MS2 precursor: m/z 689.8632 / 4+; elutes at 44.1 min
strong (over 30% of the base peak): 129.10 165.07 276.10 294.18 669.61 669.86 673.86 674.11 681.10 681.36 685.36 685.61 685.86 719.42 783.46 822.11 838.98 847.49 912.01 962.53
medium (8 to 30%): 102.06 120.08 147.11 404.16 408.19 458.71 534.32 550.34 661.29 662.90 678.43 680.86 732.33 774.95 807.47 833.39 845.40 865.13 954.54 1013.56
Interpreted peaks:
y1	147.11
y2	294.18
y4	550.34
y5	678.43
y6	807.47
y7	954.54
y8^2	534.32
y10^2	662.90
y11^2	719.42
y12^2	783.46
y13^2	847.49
y14^2	912.01
y15^2	962.53
b2	276.10
b3	404.16
b5	661.29
b6	732.33
b7	833.39
b14^2	845.40
y1-H2O	129.10
y12-NH3^2	774.95
y13-NH3^2	838.98
b7-H2O^2	408.19
b8-H2O^2	458.71
prec-CH4SO^4	673.86
prec-H2O^4	685.36
prec-NH3^4	685.61
Imm-E	102.06
Imm-F	120.08
prec-CH4SO^4 13C	674.11
prec-NH3^4 13C	685.86
Likeliest peptide: M(ox)QQKEATTEQQLKELFEKQKFK
Confidence in the match: almost certain
Could also be: n/a
Modified residues: oxidation on M1
Elemental formula: C121H198N32O39S
Calculated monoisotopic mass: 2755.4215 Da
Precursor error: +0.8 ppm
Matched intensity: 78%
Measured neutral mass: 2755.424 Da

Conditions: The biological source of the sample is Homo sapiens. Fragmentation | HCD.